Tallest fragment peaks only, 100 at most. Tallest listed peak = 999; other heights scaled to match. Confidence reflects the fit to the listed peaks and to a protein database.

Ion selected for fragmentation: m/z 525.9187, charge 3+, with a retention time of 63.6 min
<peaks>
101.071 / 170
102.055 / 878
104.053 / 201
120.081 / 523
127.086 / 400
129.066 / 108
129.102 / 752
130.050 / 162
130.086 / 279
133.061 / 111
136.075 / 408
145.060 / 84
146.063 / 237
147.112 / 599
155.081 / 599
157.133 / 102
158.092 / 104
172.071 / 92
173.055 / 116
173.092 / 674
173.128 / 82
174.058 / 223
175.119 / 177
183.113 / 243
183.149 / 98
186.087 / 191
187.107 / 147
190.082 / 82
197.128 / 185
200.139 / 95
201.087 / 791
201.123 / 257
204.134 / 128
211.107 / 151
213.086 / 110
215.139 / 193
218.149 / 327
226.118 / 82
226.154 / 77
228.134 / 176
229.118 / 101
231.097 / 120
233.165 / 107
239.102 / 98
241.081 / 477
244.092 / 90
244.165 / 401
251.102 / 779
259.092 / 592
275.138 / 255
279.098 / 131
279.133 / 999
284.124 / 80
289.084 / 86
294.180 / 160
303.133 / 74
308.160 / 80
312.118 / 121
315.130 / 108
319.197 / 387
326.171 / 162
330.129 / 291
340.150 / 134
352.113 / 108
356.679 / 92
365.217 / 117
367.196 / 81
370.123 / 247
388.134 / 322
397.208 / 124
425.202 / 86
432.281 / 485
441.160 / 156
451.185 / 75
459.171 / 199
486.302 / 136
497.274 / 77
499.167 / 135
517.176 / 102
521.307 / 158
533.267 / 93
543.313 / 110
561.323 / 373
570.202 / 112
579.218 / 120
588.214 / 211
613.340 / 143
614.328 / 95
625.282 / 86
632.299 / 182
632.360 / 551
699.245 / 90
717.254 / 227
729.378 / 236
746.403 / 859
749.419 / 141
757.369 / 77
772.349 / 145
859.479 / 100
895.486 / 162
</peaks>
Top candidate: AEEEEEINAELTAK
Estimated confidence: very strong
Alternative assignments: none close
Formula: C65H106N16O29
Error: +2.0 ppm
Bond coverage: 12 of 13
Source protein: Myosin-8 (MYH8, P13535)
Neutral mass: 1574.734 Da
Interpreted peaks:
102.06,E immonium
129.10,y1-H2O
130.09,y1-NH3
147.11,y1
173.09,a2
200.14,y2-H2O
201.09,b2
201.12,y2-NH3
218.15,y2
312.12,b3-H2O
315.13,internal NAE
319.20,y3
330.13,b3
370.12,internal EEE-H2O
388.13,internal EEE
432.28,y4
441.16,b4-H2O
459.17,b4
517.18,internal EEEE
543.31,y5-H2O
561.32,y5
570.20,b5-H2O
588.21,b5
632.36,y6
699.25,b6-H2O
717.25,b6
729.38,y7-NH3
746.40,y7
859.48,y8

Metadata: Taxon: Homo sapiens. Sample conditions: method: strong cation exchange fractionation; extract: strong cation exchange peptide fraction; fraction: SCX fraction 2. Protein digestion was performed with trypsin. The experiment used HCD for fragmentation.